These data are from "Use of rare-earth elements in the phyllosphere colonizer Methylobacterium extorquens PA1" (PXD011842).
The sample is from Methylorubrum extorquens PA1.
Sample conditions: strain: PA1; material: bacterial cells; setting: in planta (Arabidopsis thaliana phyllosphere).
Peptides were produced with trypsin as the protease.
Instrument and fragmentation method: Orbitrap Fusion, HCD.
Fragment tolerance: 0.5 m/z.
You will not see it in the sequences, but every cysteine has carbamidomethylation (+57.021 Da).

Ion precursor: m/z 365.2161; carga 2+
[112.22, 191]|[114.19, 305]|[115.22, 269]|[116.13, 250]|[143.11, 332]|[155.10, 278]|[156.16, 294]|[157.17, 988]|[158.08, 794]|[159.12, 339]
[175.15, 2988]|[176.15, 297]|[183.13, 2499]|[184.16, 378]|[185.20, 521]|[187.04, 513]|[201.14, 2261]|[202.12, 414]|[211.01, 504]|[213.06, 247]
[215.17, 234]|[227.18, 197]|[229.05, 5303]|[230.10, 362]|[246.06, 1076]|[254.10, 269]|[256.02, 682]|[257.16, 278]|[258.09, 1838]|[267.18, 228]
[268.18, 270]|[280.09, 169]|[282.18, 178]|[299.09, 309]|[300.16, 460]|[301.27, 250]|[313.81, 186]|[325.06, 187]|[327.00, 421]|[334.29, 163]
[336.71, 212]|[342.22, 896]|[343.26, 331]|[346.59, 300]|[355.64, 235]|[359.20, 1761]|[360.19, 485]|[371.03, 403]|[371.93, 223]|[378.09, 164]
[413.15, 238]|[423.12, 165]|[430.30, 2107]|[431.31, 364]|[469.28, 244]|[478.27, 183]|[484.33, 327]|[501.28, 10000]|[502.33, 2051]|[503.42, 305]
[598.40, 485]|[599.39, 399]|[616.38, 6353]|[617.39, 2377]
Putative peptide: LDAAIAR [tentative, 60%] / IDAALAR [doubtful, 30%] / LDAALAR [doubtful, 5%]
Precursor neutral mass: 728.418 Da
What each peak is (top candidate): y(1)-H2O = 157.17, y(1) = 175.15, a(2) = 201.14, b(2)-H2O = 211.01, b(2) = 229.05, y(2) = 246.06, b(3) = 300.16, y(3)-NH3 = 342.22, y(3) = 359.20, y(3) M+1 = 360.19, y(4) = 430.30, y(4) M+1 = 431.31, y(5) = 501.28, y(5) M+1 = 502.33, y(6)-H2O = 598.40, y(6) = 616.38, y(6) M+1 = 617.39